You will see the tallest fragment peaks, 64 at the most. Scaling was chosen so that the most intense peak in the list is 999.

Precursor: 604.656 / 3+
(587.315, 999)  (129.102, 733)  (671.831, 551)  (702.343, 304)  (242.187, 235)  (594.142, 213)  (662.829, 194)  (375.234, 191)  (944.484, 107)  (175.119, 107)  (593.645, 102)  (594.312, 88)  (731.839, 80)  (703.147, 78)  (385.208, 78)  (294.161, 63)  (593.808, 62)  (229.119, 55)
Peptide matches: {"IKVEPATEK(+114.04)DPDSLR": 0.99}
Modified residues: a diglycine remnant of ubiquitin on K9
Molecular formula: C77H130N22O28
Calculated monoisotopic mass: 1810.9425 Da
Bonds covered: 7 of 14
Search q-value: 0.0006
Observed mass: 1810.946 Da
Residues whose order the peaks leave open: I1-K2, V3-E4, P5-E8, P11-D12, S13-L14
Interpreted peaks: 175.119 is y1; 229.119 is internal VE; 242.187 is b2; 294.161 is y5 2+; 375.234 is y3; 587.315 is y5; 662.829 is y11-H2O 2+; 671.831 is y11 2+; 702.343 is y6; 944.484 is y7

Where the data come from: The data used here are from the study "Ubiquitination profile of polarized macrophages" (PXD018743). In terms of species, the sample is from Mus musculus. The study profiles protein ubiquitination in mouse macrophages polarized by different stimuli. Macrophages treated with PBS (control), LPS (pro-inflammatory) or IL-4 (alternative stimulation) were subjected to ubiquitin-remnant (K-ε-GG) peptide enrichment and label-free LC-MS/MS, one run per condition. Sample details: material: macrophages; treatment: interleukin-4; extract: K-ε-GG ubiquitin remnant peptide enrichment. The digesting enzyme was trypsin. Tandem mass spectra were obtained on Q Exactive by means of HCD fragmentation.